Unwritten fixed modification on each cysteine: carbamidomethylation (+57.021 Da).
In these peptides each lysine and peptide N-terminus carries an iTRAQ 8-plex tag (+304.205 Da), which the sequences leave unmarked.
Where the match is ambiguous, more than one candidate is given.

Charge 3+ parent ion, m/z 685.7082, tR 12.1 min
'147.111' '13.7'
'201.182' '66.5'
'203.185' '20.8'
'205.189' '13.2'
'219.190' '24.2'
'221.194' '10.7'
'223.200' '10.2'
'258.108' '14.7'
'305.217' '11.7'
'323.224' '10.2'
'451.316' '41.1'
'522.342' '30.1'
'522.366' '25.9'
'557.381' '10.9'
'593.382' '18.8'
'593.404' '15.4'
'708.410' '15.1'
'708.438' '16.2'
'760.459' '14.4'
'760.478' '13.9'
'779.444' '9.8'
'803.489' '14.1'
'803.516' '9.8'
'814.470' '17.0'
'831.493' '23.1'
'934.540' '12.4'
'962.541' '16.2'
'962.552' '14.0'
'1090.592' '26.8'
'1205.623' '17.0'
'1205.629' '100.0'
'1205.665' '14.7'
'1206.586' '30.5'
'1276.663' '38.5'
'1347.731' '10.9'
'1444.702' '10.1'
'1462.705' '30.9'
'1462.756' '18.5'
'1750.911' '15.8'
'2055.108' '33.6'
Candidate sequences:
1) LRGEAMQDAADAAK, 99%
Modified residues: only the fixed ones; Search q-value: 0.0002
Ions assigned: {"internal GEA": 258.108, "y1": 451.316, "y2": 522.342, "b2-NH3": 557.381, "y3": 593.382, "y4": 708.410, "b4": 760.459, "y5": 779.444, "b5-NH3": 814.470, "b5": 831.493, "a6": 934.540, "b6": 962.541, "b7": 1090.592, "b8": 1205.623, "y9-H2O": 1206.586, "b9": 1276.663, "b11-H2O": 1444.702, "b11": 1462.705, "prec": 2055.108}

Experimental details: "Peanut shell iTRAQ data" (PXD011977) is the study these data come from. In terms of species, the sample is from Arachis hypogaea. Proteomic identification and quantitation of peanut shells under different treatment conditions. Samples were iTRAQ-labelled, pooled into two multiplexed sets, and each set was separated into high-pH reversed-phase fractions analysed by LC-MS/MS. Experimental condition: run type: fraction series; material: shell; extract: high-pH reversed-phase peptide fraction; itraq channels: mixed treatment conditions. Digested with trypsin. Data were collected on TripleTOF 5600.